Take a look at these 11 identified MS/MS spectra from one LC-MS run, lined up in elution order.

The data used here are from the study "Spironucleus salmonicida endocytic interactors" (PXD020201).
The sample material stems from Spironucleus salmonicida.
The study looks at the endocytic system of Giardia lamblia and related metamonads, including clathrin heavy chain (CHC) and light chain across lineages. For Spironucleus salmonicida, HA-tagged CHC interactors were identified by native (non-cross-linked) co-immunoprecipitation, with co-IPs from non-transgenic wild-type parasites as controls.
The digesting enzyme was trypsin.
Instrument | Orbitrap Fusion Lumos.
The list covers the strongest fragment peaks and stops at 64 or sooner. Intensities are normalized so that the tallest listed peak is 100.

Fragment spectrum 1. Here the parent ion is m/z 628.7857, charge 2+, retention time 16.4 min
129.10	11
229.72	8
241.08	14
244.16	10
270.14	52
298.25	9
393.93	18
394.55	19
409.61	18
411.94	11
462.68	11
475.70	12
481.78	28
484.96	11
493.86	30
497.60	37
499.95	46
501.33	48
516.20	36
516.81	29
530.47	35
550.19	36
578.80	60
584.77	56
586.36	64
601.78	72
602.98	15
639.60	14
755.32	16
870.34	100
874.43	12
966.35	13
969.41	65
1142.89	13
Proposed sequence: STVVDSDEYNK
Posterior probability: 90%
Taxon: Spironucleus salmonicida; Measured neutral mass: 1255.557 Da; Residues the ladder does not order: S1-V3, S6-K11
Assigned peaks: y6 755.32 | y7 870.34 | y8 969.41 | y1-H2O 129.10 | b3-H2O 270.14

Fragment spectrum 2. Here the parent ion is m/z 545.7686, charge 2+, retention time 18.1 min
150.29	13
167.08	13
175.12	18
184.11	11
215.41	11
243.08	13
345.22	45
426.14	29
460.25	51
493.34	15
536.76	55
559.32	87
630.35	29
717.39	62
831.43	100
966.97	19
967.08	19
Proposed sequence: QMNSAVDVAR
Posterior probability: 99%
Taxon: Spironucleus salmonicida; Measured neutral mass: 1089.523 Da; Residues the ladder does not order: Q1-M2, V8-A9
Assigned peaks: y1 175.12 | y3 345.22 | y4 460.25 | y5 559.32 | y6 630.35 | y7 717.39 | y8 831.43 | b2-NH3 243.08 | precursor-H2O²⁺ 536.76

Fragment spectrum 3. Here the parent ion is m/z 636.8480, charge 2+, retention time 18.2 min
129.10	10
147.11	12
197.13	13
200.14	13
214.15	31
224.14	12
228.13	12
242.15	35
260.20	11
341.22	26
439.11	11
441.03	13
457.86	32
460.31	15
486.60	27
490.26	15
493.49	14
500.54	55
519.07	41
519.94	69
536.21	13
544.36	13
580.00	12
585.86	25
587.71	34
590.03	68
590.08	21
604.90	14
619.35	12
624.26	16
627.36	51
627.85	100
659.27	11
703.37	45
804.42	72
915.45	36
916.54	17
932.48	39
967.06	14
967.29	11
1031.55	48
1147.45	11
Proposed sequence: QLVQTGGVGNATK
Posterior probability: 98%
Taxon: Spironucleus salmonicida; Measured neutral mass: 1271.681 Da; Residues the ladder does not order: Q1-L2, G6-V8, G9-T12
Assigned peaks: y1 147.11 | y5 490.26 | y8 703.37 | y9 804.42 | y10 932.48 | y11 1031.55 | b2 242.15 | b3 341.22 | y1-H2O 129.10 | y10-NH3 915.45 | b2-H2O 224.14 | a2 214.15 | int VQ-CO 200.14 | int VQ 228.13

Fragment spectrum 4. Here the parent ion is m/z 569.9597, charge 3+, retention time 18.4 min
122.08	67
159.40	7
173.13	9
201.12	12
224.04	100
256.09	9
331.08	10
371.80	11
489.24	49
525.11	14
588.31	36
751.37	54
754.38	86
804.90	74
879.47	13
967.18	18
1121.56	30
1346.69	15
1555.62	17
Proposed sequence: VTGSELNQKYVGEGAR
Posterior probability: 90%
Taxon: Spironucleus salmonicida; Measured neutral mass: 1706.857 Da; Residues the ladder does not order: G3-L6, N7-Q8, G12-R16
Assigned peaks: y5 489.24 | y6 588.31 | y7 751.37 | y8 879.47 | y10 1121.56 | y14²⁺ 754.38 | y15²⁺ 804.90 | b2 201.12 | a2 173.13

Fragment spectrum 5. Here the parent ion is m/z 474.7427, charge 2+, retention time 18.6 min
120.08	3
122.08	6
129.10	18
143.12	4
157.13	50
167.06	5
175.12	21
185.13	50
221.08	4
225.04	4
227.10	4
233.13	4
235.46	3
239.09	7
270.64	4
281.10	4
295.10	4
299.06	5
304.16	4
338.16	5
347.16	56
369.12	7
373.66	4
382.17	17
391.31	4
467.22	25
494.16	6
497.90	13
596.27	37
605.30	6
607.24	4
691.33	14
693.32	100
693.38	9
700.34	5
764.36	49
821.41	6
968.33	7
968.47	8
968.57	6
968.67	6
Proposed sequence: ALAPEYER
Posterior probability: 99%
Taxon: Spironucleus salmonicida; Measured neutral mass: 947.471 Da; Residues the ladder does not order: A1-L2
Assigned peaks: y1 175.12 | y2 304.16 | y3 467.22 | y4 596.27 | y5 693.32 | y5²⁺ 347.16 | y6 764.36 | b2 185.13 | y5-H2O²⁺ 338.16 | a2 157.13 | int PE 227.10

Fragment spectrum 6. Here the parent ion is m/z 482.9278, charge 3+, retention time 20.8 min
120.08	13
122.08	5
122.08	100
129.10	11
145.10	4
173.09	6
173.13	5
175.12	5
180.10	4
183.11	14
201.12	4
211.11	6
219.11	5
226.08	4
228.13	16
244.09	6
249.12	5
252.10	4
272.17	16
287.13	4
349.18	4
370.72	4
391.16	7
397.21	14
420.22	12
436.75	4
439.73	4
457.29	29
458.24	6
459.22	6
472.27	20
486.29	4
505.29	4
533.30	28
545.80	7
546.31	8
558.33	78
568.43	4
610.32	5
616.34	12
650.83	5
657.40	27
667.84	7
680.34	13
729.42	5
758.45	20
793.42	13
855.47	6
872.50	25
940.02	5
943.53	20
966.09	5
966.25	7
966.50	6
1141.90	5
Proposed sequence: LNEFANTVTGKPR
Posterior probability: 99%
Taxon: Spironucleus salmonicida; Measured neutral mass: 1445.762 Da; Residues the ladder does not order: L1-N2, G10-K11
Assigned peaks: y1 175.12 | y2 272.17 | y4 457.29 | y5 558.33 | y6 657.40 | y7 758.45 | y8 872.50 | y8²⁺ 436.75 | y9 943.53 | y9²⁺ 472.27 | y10²⁺ 545.80 | y11²⁺ 610.32 | b2 228.13 | y7-H2O²⁺ 370.72 | y8-NH3 855.47 | b2-NH3 211.11 | int TV-CO 173.13 | int TV-H2O 183.11 | int TV 201.12 | int FA 219.11 | int NE-H2O 226.08 | int NE 244.09 | int ANT 287.13 | int NEF 391.16 | Imm-F 120.08 | y10²⁺ iso1 546.31

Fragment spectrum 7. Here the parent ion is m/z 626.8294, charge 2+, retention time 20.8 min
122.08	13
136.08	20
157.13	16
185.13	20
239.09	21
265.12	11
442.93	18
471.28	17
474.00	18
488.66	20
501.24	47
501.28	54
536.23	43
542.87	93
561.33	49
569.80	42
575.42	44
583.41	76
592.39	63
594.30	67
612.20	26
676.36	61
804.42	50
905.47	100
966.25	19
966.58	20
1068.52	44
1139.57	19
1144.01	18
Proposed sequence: LAYTQDSVVTR
Posterior probability: 99%
Taxon: Spironucleus salmonicida; Measured neutral mass: 1251.644 Da; Residues the ladder does not order: S7-R11
Assigned peaks: y5 561.33 | y6 676.36 | y7 804.42 | y8 905.47 | y9 1068.52 | y10 1139.57 | b2 185.13 | a2 157.13 | Imm-Y 136.08

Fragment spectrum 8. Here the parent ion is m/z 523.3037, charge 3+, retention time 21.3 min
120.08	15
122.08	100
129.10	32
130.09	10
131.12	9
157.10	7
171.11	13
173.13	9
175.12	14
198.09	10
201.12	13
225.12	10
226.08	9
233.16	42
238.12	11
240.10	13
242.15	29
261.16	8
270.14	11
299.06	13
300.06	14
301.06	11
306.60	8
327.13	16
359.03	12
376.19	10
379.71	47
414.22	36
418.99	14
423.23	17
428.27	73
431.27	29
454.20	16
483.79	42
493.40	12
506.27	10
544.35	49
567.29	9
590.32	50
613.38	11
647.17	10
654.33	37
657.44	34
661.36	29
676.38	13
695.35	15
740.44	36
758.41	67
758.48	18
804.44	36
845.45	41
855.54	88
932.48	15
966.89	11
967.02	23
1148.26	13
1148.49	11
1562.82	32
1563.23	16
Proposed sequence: QNTQLQPTLIKQR
Posterior probability: 98%
Taxon: Spironucleus salmonicida; Measured neutral mass: 1566.889 Da; Residues the ladder does not order: Q1-Q6, K11-Q12
Assigned peaks: y1 175.12 | y3 431.27 | y4 544.35 | y5 657.44 | y6 758.48 | y7 855.54 | y7²⁺ 428.27 | y8-NH3²⁺ 483.79 | b2-NH3 226.08 | b3-NH3 327.13 | b4-H2O 454.20 | b5-H2O 567.29 | b6-H2O 695.35

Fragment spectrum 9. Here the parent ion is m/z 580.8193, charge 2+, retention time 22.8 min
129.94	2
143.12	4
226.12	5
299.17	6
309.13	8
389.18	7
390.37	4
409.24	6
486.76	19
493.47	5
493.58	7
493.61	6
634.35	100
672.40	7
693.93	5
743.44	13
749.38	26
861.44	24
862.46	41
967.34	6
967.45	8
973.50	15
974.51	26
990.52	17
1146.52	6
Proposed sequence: AVQIDPQYVK
Posterior probability: 99%
Taxon: Spironucleus salmonicida; Measured neutral mass: 1159.624 Da; Residues the ladder does not order: A1-V2, P6-Q7, Y8-K10
Assigned peaks: y3 409.24 | y5 634.35 | y6 749.38 | y7 862.46 | y8 990.52 | b3 299.17 | y8-NH3 973.50 | y8-H2O²⁺ 486.76 | a2 143.12 | int PQ 226.12 | int PQY 389.18

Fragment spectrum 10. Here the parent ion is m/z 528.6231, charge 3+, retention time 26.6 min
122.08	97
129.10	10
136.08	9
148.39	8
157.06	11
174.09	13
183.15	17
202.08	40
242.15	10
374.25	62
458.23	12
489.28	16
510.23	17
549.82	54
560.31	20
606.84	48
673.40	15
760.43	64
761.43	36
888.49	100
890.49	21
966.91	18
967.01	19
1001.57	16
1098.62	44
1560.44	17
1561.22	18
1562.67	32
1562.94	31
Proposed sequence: NSGLNPIQSLADARK
Posterior probability: 99%
Taxon: Spironucleus salmonicida; Measured neutral mass: 1582.847 Da; Residues the ladder does not order: N1-S2, G3-L4, A13-K15
Assigned peaks: y3 374.25 | y4 489.28 | y5 560.31 | y6 673.40 | y7 760.43 | y8 888.49 | y9 1001.57 | y10 1098.62 | y10²⁺ 549.82 | y11²⁺ 606.84 | b2 202.08 | y1-H2O 129.10 | a2 174.09 | int IQ 242.15

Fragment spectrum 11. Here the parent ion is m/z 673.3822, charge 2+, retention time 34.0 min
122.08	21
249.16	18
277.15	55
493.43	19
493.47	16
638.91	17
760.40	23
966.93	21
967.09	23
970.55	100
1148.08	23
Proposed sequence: IYVPLPNFVQR
Posterior probability: 90%
Taxon: Spironucleus salmonicida; Measured neutral mass: 1344.750 Da; Residues the ladder does not order: I1-Y2, P4-L5, P6-R11
Assigned peaks: y6 760.40 | y8 970.55 | b2 277.15 | a2 249.16